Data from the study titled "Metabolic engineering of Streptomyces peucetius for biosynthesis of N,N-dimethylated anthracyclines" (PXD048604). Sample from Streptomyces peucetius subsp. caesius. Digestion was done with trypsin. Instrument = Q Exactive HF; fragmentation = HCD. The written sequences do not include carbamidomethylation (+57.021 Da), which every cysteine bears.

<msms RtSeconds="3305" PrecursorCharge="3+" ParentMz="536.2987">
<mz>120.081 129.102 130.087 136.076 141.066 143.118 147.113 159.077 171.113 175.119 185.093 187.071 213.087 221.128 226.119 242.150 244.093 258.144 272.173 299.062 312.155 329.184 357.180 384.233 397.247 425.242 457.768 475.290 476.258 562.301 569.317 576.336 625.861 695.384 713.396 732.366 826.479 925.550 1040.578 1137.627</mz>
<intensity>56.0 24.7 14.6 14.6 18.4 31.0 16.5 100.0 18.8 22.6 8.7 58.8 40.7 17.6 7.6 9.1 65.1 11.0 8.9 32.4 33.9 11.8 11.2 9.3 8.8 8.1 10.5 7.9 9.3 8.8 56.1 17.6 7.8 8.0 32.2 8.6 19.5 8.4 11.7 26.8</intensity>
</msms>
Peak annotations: {"147.11": "y1", "475.29": "y4", "576.34": "y5", "713.40": "y6", "826.48": "y7", "925.55": "y8", "1040.58": "y9", "1137.63": "y10", "569.32": "y10^2", "625.86": "y11^2", "187.07": "b2", "244.09": "b3", "357.18": "b4", "129.10": "y1-H2O", "130.09": "y1-NH3", "258.14": "y2-NH3", "695.38": "y6-H2O", "159.08": "a2", "329.18": "a4", "143.12": "int. GL-CO", "171.11": "int. GL", "185.09": "int. PD-CO", "213.09": "int. PD", "242.15": "int. LQ", "312.16": "int. PDV", "425.24": "int. LPDV", "562.30": "int. PDVLH"}
Match: DAGLLPDVLHTSLQK
Confidence: secure, 99%
Competing matches: none close
Formula: C71H119N19O23; Monoisotopic mass: 1605.8726 Da; Mass error: +1.0 ppm; Bonds covered: 11 of 14; Protein match: 2,3-bisphosphoglycerate-dependent phosphoglycerate mutase (gpmA, A0ABY6I7I8); Protein positions: 49-63; Protein's organism: Streptomyces peucetius; Residues the ladder does not order: D1-A2, S12-Q14